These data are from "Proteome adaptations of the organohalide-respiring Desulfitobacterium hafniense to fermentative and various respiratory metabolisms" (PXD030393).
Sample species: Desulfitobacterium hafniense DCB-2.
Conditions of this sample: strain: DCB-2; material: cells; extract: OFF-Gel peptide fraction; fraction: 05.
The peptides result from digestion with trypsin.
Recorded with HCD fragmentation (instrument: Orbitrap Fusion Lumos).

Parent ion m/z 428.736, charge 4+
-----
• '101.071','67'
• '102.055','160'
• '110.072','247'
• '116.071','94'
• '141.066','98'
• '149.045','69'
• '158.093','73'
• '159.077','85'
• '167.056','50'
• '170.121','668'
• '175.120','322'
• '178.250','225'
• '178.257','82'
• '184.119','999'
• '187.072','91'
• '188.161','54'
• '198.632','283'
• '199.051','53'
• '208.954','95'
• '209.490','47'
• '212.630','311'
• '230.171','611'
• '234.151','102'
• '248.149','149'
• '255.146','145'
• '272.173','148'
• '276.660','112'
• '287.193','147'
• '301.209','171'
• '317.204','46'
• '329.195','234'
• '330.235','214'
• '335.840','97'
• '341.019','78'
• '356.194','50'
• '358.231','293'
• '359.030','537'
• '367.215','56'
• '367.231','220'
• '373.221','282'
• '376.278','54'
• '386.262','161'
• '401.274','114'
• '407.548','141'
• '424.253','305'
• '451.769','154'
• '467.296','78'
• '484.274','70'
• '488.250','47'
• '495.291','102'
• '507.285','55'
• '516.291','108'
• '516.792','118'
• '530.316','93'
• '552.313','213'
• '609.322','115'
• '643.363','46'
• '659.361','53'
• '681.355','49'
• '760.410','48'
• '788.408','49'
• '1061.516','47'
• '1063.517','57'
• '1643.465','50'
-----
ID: [TMT6plex]-HGAGEEGK[TMT6plex]DTPR
Confidence in the match: almost certain, 99%
Mods: a TMT 6/10/11-plex tag on the N-terminus and a TMT 6/10/11-plex tag on K8; Molecular formula: C66[13C]8H120N20[15N]2O24; Backbone bonds with an ion: 10 of 11; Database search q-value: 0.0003; Protein's organism: Desulfitobacterium hafniense; Neutral mass: 1710.915 Da; Cleavage: one end was not made by the enzyme
Peak identities:
-----
• '101.071','67' ?
• '102.055','160' imm(E)
• '110.072','247' imm(H)
• '116.071','94' ?
• '141.066','98' ?
• '149.045','69' ?
• '158.093','73' y1-NH3+
• '159.077','85' internal GE-CO
• '167.056','50' ?
• '170.121','668' ?
• '175.120','322' y1+
• '178.250','225' ?
• '178.257','82' ?
• '184.119','999' b1++
• '187.072','91' internal GE
• '188.161','54' ?
• '198.632','283' ?
• '199.051','53' ?
• '208.954','95' ?
• '209.490','47' ?
• '212.630','311' b2++
• '230.171','611' tag ion
• '234.151','102' ?
• '248.149','149' b3++
• '255.146','145' y2-NH3+
• '272.173','148' y2+
• '276.660','112' b4++
• '287.193','147' ?
• '301.209','171' ?
• '317.204','46' ?
• '329.195','234' ?
• '330.235','214' ?
• '335.840','97' ?
• '341.019','78' ?
• '356.194','50' y3-NH3+
• '358.231','293' ?
• '359.030','537' ?
• '367.215','56' ?
• '367.231','220' b1+
• '373.221','282' y3+
• '376.278','54' ?
• '386.262','161' ?
• '401.274','114' ?
• '407.548','141' ?
• '424.253','305' b2+
• '451.769','154' y6++
• '467.296','78' a3+
• '484.274','70' ?
• '488.250','47' y4+
• '495.291','102' b3+
• '507.285','55' y7-H2O++
• '516.291','108' y7++
• '516.792','118' y7++ 13C
• '530.316','93' internal GK[TMT6plex]D
• '552.313','213' b4+
• '609.322','115' y9++
• '643.363','46' ?
• '659.361','53' internal EGK[TMT6plex]D
• '681.355','49' b5+
• '760.410','48' b11-H2O++
• '788.408','49' ?
• '1061.516','47' ?
• '1063.517','57' ?
• '1643.465','50' ?
-----